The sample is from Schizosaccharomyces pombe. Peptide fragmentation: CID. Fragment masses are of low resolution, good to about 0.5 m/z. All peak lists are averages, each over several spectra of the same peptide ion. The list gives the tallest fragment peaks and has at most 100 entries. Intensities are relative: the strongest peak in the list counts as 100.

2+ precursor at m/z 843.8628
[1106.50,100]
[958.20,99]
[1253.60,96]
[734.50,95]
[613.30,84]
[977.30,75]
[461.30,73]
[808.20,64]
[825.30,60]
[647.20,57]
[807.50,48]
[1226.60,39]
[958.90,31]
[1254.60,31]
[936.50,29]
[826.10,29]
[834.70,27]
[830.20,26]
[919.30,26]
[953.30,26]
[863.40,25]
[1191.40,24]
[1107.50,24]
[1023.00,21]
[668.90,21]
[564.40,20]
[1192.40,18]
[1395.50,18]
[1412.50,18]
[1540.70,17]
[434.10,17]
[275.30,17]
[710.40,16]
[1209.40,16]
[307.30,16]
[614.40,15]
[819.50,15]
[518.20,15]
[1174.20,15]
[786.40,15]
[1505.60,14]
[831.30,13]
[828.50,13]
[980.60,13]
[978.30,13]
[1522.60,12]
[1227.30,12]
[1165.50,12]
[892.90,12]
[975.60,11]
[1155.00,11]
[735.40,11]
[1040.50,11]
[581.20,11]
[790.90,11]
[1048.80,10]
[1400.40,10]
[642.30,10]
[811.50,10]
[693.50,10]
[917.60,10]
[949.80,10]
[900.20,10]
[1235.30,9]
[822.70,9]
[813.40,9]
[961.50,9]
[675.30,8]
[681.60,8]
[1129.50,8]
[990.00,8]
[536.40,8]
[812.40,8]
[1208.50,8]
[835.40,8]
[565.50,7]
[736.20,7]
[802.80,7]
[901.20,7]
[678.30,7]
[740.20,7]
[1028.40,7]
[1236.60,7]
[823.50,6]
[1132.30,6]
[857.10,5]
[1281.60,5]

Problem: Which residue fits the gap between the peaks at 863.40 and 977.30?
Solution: The difference is 113.90, which corresponds to asparagine (N), residue mass 114.04.

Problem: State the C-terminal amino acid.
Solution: Lysine (K).

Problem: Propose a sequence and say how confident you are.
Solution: DGNFFENESWWQK (prob. 99%)

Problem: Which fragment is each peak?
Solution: 275.30 = y2 | 434.10 = b4 | 461.30 = y3 | 564.40 = b5-NH3 | 565.50 = b5-NH3 13C | 581.20 = b5 | 647.20 = y4 | 710.40 = b6 | 734.50 = y5 | 735.40 = y5 13C | 786.40 = y12++ | 834.70 = parent-H2O++ | 863.40 = y6 | 953.30 = b8 | 977.30 = y7 | 978.30 = y7 13C | 1040.50 = b9 | 1106.50 = y8 | 1107.50 = y8 13C | 1208.50 = b10-H2O | 1209.40 = b10-NH3 | 1226.60 = b10 | 1236.60 = y9-NH3 | 1253.60 = y9 | 1254.60 = y9 13C | 1395.50 = b11-NH3 | 1400.40 = y10 | 1412.50 = b11 | 1522.60 = b12-H2O | 1540.70 = b12

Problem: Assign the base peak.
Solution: That peak, m/z 1106.50, is y8: the last 8 residues (ENESWWQK), charge 1+.

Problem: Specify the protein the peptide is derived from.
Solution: Pseudouridine-metabolizing bifunctional protein C1861.05 (SPBC1861.05, Q9USY1), residues 589 to 601.